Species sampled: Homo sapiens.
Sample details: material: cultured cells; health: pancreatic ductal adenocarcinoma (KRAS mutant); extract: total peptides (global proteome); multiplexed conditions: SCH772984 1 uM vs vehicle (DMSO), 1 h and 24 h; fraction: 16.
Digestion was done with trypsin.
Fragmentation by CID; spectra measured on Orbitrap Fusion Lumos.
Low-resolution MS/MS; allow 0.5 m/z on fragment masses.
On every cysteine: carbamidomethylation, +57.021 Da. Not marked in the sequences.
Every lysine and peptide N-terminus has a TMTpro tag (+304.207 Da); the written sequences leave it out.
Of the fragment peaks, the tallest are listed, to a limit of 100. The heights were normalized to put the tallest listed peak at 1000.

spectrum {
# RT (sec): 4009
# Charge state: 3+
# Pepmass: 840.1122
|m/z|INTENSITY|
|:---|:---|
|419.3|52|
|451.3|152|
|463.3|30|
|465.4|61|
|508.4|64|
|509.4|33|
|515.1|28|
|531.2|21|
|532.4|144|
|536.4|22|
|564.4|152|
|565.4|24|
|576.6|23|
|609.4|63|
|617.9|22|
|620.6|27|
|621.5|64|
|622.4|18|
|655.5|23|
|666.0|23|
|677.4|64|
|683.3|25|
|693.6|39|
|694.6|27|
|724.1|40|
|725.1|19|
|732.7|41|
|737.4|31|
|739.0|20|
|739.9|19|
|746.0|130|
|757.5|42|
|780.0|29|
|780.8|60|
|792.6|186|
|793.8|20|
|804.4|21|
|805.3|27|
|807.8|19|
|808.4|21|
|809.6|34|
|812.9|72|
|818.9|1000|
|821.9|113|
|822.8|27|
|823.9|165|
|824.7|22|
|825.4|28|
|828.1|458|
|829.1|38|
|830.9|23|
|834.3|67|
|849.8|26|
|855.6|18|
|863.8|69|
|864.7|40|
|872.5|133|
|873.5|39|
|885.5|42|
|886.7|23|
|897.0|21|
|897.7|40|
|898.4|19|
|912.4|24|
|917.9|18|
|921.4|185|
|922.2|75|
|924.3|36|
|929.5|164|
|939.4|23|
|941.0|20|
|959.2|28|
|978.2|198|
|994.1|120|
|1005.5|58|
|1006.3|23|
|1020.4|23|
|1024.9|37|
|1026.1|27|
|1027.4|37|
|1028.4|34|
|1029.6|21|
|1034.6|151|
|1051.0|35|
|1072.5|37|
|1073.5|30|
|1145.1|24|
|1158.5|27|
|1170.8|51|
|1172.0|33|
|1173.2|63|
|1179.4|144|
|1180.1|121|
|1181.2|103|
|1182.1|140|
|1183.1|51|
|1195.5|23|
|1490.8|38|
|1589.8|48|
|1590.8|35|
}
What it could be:
1. NLPQDSNCQEVHDLLK (99%)
Molecular formula: C95[13C]14H178N26[15N]4O35S | Share of listed intensity explained: 32% | Backbone bonds with an ion: 10 of 15 | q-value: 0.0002 | Source protein: Ribonucleoprotein PTB-binding 2 (RAVER2, Q9HCJ3) | Protein positions: 75-90 | Organism: Homo sapiens
Interpreted peaks: 451.3 = y1; 564.4 = y2; 677.4 = y3; 792.6 = y4; 929.5 = y5; 823.9 = y11²⁺; 994.1 = y14²⁺; 419.3 = b1; 532.4 = b2; 757.5 = b4; 872.5 = b5; 746.0 = b10²⁺; 1589.8 = b11; 921.4 = b13²⁺; 978.2 = b14²⁺; 1034.6 = b15²⁺; 565.4 = y2 M+1; 873.5 = b5 M+1; 1590.8 = b11 M+1